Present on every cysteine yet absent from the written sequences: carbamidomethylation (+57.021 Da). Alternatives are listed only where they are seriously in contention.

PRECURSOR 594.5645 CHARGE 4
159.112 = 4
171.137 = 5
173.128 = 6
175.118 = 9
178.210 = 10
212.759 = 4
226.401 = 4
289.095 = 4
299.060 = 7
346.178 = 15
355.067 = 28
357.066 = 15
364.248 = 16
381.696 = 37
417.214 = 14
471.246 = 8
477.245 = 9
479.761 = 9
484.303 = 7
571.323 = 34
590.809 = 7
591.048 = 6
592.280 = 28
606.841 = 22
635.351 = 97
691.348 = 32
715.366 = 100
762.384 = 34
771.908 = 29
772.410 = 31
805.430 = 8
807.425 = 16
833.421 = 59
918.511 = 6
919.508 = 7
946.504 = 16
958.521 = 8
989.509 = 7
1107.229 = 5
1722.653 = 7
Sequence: RGSGYAVAALCGAGGQGDALVLRR, 0.90
Formula: C99H167N35O31S; Precursor mass error: +0.0 ppm; Explained intensity: 81%; From protein: Probable acetyl-CoA acetyltransferase (MSMEG_4920, A0R1Y7); Position in protein: 365-388
Matched peaks:
  175.118 y1
  289.095 int. CGA
  346.178 b7²⁺
  364.248 y6²⁺
  381.696 b8²⁺
  417.214 b9²⁺
  477.245 y14³⁺
  571.323 y11²⁺
  592.280 b6
  606.841 y12²⁺
  635.351 y13²⁺
  691.348 b7
  715.366 y14²⁺
  762.384 b8
  771.908 y15²⁺
  772.410 y15²⁺ 13C
  805.430 a9
  807.425 y16²⁺
  833.421 b9
  918.511 a10
  919.508 a10 13C
  946.504 b10

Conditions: The specimen is from Mycolicibacterium smegmatis. Recorded for this sample: material: cells; genotype: ApeB-FLAG; treatment: anhydrotetracycline induction; dose: 10 ng/mL anhydrotetracycline; time: stationary phase (24 h); medium: Middlebrook 7H9 with 0.2% glycerol and 0.05% Tween 80; extract: anti-FLAG immunoprecipitation eluate. Proteins were digested with trypsin. Spectra were acquired by HCD fragmentation; the instrument was Orbitrap Fusion Lumos.